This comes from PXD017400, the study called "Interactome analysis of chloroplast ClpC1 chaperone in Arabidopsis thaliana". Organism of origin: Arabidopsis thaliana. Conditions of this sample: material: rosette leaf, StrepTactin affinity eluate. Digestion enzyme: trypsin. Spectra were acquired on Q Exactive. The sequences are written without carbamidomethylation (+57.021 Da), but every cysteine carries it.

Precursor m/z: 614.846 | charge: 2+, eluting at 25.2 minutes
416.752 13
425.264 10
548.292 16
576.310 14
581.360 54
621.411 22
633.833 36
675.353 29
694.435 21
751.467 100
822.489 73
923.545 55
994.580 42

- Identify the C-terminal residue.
  R, arginine.

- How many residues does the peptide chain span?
  12 amino acid residues.

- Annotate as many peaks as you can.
  * 425.264 = y3
* 581.360 = y5
* 694.435 = y6
* 751.467 = y7
* 822.489 = y8
* 923.545 = y9
* 994.580 = y10

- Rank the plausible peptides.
  FSATAGLGVIHR - 0.99

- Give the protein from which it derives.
  26S proteasome non-ATPase regulatory subunit 1 homolog A (RPN2A, O48844), residues 411 to 422 (shared; other genes: 5).

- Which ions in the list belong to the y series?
  y3, y5, y6, y7, y8, y9 and y10.